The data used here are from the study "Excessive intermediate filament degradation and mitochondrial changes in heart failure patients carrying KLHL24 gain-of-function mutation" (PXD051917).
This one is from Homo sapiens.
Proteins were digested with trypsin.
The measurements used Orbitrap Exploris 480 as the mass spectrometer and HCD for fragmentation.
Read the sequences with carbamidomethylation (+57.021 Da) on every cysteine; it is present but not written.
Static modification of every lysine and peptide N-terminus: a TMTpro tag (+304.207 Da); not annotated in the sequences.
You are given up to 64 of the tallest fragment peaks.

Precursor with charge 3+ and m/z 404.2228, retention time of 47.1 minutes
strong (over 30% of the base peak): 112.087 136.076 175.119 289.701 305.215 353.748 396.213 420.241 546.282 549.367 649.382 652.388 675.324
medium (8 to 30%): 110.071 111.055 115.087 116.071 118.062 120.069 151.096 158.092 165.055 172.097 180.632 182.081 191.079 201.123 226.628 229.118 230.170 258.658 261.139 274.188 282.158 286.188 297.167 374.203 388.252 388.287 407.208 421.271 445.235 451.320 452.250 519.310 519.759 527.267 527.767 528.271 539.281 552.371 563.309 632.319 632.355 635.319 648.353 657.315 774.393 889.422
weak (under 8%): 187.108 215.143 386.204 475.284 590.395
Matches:
1. DVETMRR: 0.98
Modified residues: only the fixed ones
Chemical formula: C43[13C]7H88N14[15N]2O16S
Calculated monoisotopic mass: 1209.6460 Da
Mass error: +0.4 ppm
Matched intensity: 37%
Bonds covered: 4 of 6
From protein: Importin subunit alpha-4 (KPNA3, O00505)
Residues: 21-27
Order taken from the database: T4-R6
Fragment assignments: imm(R-NH3) = 112.087, y1-NH3 = 158.092, y1 = 175.119, y4++ = 282.158, intact tag = 305.215, y6++ = 396.213, b1 = 420.241, y3-NH3 = 445.235, b2 = 519.310, y4-NH3 = 546.282, y4 = 563.309, b3 = 648.353, y5-NH3 = 675.324, y6-NH3 = 774.393